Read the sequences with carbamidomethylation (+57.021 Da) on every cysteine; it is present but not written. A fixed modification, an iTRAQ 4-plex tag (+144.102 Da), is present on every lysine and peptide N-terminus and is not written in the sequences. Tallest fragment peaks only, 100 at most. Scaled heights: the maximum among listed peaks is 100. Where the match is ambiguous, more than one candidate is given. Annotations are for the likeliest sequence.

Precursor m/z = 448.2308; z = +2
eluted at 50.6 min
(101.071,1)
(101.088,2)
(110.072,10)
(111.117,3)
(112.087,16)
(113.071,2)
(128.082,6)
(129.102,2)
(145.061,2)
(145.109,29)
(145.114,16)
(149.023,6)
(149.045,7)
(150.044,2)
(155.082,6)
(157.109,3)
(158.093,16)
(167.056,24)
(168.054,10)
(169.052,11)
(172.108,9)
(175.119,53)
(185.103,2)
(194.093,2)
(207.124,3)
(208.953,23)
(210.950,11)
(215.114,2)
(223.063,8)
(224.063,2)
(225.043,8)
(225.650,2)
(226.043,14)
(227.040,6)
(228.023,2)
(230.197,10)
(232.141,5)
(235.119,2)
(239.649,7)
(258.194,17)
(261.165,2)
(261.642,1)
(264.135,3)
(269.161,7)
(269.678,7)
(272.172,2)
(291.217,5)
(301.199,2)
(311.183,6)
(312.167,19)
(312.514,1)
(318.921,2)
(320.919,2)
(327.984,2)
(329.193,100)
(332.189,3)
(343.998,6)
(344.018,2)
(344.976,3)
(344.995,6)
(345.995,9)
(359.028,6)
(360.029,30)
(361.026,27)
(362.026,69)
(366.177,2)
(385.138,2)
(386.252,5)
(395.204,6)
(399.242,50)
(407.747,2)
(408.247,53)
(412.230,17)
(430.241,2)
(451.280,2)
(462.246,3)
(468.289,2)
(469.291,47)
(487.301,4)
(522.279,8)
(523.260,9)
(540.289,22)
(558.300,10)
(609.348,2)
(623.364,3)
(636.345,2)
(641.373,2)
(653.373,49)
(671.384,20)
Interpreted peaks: {"immonium R-NH3": 112.087, "tag ion": 145.109, "y1-H2O": 157.109, "y1-NH3": 158.093, "y1": 175.119, "a1": 230.197, "b1": 258.194, "y2": 272.172, "y3-H2O": 311.183, "y3-NH3": 312.167, "y3": 329.193, "precursor-H3PO4++": 399.242, "b4-H3PO4": 469.291, "y6-H3PO4": 540.289, "b6-H3PO4": 623.364}
Possible peptides:
1. LT(ph)AGGPR (prob. 60%)
2. AAVT(ph)PGR (prob. 5%)
The fragments do not clearly separate these candidates.

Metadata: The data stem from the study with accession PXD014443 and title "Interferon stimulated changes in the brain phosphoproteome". Sample: Mus musculus. The sample: material: primary astrocytes; extract: singly phosphorylated peptides; fraction: 2. Peptides were generated by digestion with trypsin. The spectra were recorded on Q Exactive.